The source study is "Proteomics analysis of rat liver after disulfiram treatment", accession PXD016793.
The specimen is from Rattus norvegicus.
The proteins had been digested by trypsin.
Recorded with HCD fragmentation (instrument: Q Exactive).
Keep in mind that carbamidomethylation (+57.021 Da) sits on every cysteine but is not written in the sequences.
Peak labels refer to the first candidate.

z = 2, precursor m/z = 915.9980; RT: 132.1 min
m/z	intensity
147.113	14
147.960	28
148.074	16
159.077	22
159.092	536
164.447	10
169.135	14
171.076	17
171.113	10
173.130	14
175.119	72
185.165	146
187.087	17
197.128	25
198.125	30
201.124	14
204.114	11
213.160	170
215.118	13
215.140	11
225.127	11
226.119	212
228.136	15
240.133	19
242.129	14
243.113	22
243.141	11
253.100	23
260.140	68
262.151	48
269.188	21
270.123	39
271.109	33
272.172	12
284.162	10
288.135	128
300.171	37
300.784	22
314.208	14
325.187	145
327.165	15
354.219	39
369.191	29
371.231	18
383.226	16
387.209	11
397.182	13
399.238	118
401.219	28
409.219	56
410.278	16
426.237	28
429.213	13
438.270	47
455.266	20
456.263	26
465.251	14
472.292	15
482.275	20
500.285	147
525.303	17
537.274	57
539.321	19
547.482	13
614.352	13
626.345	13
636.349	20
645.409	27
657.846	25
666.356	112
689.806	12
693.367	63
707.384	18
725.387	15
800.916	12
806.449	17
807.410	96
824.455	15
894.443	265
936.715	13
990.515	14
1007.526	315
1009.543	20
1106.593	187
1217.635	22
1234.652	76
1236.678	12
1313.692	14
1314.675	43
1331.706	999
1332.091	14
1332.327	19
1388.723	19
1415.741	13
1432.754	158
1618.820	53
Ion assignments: {"175.119": "y1", "262.151": "y2", "409.219": "y3", "537.274": "y4", "636.349": "y5", "693.367": "y6", "807.410": "y7", "894.443": "y8", "1007.526": "y9", "1106.593": "y10", "1234.652": "y11", "1331.706": "y12", "666.356": "y12²⁺", "1432.754": "y13", "1618.820": "y14", "213.160": "b2", "399.238": "b3", "500.285": "b4", "1217.635": "y11-NH3", "1313.692": "y12-H2O", "1314.675": "y12-NH3", "657.846": "y12-NH3²⁺", "800.916": "y14-H2O²⁺", "482.275": "b4-H2O", "707.384": "b6-H2O", "806.449": "b7-H2O", "185.165": "a2", "472.292": "a4", "173.130": "internal LS-CO", "198.125": "internal PQ-CO", "201.124": "internal LS", "226.119": "internal PQ", "228.136": "internal QV", "260.140": "internal WT-CO", "270.123": "internal WT-H2O", "288.135": "internal WT", "300.171": "internal LW", "325.187": "internal PQV", "327.165": "internal TPQ", "401.219": "internal LWT", "426.237": "internal TPQV", "438.270": "internal PQVL", "525.303": "internal PQVLS", "159.092": "imm W"}
Possible peptides:
#1 VLWTPQVLSNGVQFSR [99%]
Formula: C84H131N23O23; Precursor mass error: +1.4 ppm; Bonds covered: 14 of 15; Species: Rattus norvegicus; Measured neutral mass: 1829.981 Da; Order taken from the database: V1-L2